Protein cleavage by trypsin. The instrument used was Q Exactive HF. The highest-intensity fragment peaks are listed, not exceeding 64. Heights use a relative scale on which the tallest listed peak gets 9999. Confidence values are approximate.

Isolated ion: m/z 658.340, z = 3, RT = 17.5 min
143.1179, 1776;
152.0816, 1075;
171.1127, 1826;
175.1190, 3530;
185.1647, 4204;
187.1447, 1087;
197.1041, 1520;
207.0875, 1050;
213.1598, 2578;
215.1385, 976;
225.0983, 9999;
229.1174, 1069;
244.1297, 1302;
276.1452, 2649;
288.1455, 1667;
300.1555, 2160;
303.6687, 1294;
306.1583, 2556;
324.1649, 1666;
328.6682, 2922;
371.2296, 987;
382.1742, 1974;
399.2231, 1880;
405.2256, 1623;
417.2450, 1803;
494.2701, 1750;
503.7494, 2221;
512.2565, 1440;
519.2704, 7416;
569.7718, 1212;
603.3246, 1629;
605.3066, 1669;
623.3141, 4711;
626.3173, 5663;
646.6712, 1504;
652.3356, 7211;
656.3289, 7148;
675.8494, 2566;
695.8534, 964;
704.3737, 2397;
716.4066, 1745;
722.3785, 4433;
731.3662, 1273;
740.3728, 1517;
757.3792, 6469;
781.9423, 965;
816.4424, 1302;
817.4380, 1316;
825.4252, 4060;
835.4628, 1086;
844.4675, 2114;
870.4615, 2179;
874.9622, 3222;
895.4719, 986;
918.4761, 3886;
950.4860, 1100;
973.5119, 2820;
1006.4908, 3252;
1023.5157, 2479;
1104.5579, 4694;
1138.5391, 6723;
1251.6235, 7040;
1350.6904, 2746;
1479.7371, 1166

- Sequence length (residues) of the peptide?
  Residue count: 17.

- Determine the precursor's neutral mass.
  By the relation M = (m/z − 1.00728) × 3, M is 1971.998 Da.

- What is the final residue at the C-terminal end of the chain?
  The residue is arginine (R).

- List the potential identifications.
  HSVGLEVLDH(+15.99)LTHNVMR
Reliability: 99%
Runners-up: none found

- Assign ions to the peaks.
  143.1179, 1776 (internal GL-CO);
152.0816, 1075 (?);
171.1127, 1826 (internal GL);
175.1190, 3530 (y1);
185.1647, 4204 (internal VL-CO);
187.1447, 1087 (internal LT-CO);
197.1041, 1520 (a2);
207.0875, 1050 (b2-H2O);
213.1598, 2578 (internal VL);
215.1385, 976 (internal LT);
225.0983, 9999 (b2);
229.1174, 1069 (internal EV);
244.1297, 1302 (internal SVG);
276.1452, 2649 (?);
288.1455, 1667 (?);
300.1555, 2160 (internal GLE);
303.6687, 1294 (?);
306.1583, 2556 (y2);
324.1649, 1666 (b3);
328.6682, 2922 (y5²⁺);
371.2296, 987 (?);
382.1742, 1974 (internal LDH(+15.99));
399.2231, 1880 (internal VGLE);
405.2256, 1623 (y3);
417.2450, 1803 (?);
494.2701, 1750 (b5);
503.7494, 2221 (y8-NH3²⁺);
512.2565, 1440 (y8²⁺);
519.2704, 7416 (y4);
569.7718, 1212 (y9²⁺);
603.3246, 1629 (?);
605.3066, 1669 (b6-H2O);
623.3141, 4711 (b6);
626.3173, 5663 (y10²⁺);
646.6712, 1504 (?);
652.3356, 7211 (precursor-H2O³⁺);
656.3289, 7148 (y5);
675.8494, 2566 (y11²⁺);
695.8534, 964 (?);
704.3737, 2397 (b7-H2O);
716.4066, 1745 (?);
722.3785, 4433 (b7);
731.3662, 1273 (y12-H2O²⁺);
740.3728, 1517 (y12²⁺);
757.3792, 6469 (y6);
781.9423, 965 (?);
816.4424, 1302 (?);
817.4380, 1316 (?);
825.4252, 4060 (y14²⁺);
835.4628, 1086 (b8);
844.4675, 2114 (?);
870.4615, 2179 (y7);
874.9622, 3222 (y15²⁺);
895.4719, 986 (?);
918.4761, 3886 (y16²⁺);
950.4860, 1100 (b9);
973.5119, 2820 (?);
1006.4908, 3252 (y8-NH3);
1023.5157, 2479 (y8);
1104.5579, 4694 (?);
1138.5391, 6723 (y9);
1251.6235, 7040 (y10);
1350.6904, 2746 (y11);
1479.7371, 1166 (y12)

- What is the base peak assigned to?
  The signal at m/z 225.0983 is annotated b2: the first 2 residues (HS), charge 1+.